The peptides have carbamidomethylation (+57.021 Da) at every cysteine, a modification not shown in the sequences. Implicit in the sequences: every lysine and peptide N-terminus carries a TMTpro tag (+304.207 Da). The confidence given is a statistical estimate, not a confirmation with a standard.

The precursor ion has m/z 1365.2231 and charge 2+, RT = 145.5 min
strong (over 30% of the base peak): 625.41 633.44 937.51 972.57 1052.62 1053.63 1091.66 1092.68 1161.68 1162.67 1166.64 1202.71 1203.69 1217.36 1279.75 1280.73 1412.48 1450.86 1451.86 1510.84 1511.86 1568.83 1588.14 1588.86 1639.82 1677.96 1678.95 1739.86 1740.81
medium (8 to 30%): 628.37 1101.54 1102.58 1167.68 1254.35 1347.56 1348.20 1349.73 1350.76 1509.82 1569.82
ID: YIENLDNITFTESFLSSK
Probability correct: 0.99
Modified residues: only the fixed ones | Chemical formula: C112[13C]14H195N23[15N]4O39 | Theoretical neutral mass: 2728.4457 Da | Matched intensity: 62% | Organism: Homo sapiens | Observed mass: 2728.432 Da | Order taken from the database: Y1-L5, S13-L15, S16-K18
Matched peaks:
y10 1450.86
b6 1052.62
b8 1279.75
y10 13C 1451.86
y12 13C 1678.95
b8 13C 1280.73
y12 1677.96
y8 1202.71
b6 13C 1053.63
b7 1166.64
y6 972.57
y8 13C 1203.69
y3 625.41
b10-17 13C 1511.86
b5 937.51
b10-17 1510.84
y7 1101.54
b10-18 1509.82
y9 1349.73
y9 13C 1350.76
y7 13C 1102.58
b7 13C 1167.68

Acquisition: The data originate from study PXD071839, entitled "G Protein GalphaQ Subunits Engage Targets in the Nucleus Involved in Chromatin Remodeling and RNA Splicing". Sample source (organism): Homo sapiens. Sample conditions: strain: HEK293A; material: cells; extract: streptavidin pulldown of biotinylated proteins; multiplexed conditions: Galphaq(Q209L)-TurboID, Galphaq(wild type)-TurboID, TurboID-CaaX control. For digestion, trypsin was used. Instrument: Orbitrap Fusion (fragmentation by CID). Expect fragment mass errors of up to 0.5 m/z.